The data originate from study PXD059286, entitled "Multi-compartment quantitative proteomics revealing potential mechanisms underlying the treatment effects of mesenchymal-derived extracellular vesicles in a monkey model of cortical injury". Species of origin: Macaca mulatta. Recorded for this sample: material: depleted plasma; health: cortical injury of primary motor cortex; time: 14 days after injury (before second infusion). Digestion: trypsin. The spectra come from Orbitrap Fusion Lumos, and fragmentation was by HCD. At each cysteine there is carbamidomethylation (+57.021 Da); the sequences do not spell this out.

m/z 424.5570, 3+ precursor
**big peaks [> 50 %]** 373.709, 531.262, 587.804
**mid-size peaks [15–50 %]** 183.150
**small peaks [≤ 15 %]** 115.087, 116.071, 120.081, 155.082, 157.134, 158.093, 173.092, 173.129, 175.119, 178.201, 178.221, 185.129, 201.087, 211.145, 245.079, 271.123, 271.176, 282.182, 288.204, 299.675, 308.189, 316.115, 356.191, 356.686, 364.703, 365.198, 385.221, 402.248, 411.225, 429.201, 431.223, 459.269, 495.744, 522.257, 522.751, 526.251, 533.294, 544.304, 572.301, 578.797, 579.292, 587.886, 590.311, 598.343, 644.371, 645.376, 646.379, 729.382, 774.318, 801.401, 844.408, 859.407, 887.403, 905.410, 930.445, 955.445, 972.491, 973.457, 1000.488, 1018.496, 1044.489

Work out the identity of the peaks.
m/z 175.12: y1
m/z 288.20: y2
m/z 402.25: y3
m/z 459.27: y4
m/z 308.19: y5++
m/z 373.71: y6++
m/z 431.22: y7++
m/z 495.74: y8++
m/z 531.26: y9++
m/z 587.80: y10++
m/z 211.15: b2
m/z 282.18: b3
m/z 411.23: b4
m/z 526.25: b5
m/z 158.09: y1-NH3
m/z 271.18: y2-NH3
m/z 385.22: y3-NH3
m/z 598.34: y5-NH3
m/z 299.68: y5-NH3++
m/z 729.38: y6-NH3
m/z 365.20: y6-NH3++
m/z 844.41: y7-NH3
m/z 973.46: y8-NH3
m/z 1044.49: y9-NH3
m/z 522.26: y9-H2O++
m/z 522.75: y9-NH3++
m/z 578.80: y10-H2O++
m/z 579.29: y10-NH3++
m/z 183.15: a2
m/z 157.13: LA-CO internal
m/z 173.09: AE-CO internal
m/z 185.13: LA internal
m/z 201.09: AE internal
m/z 245.08: ED internal
m/z 316.12: AED internal
m/z 429.20: LAED internal

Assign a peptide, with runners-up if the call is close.
PLAEDMRGNLR, 99%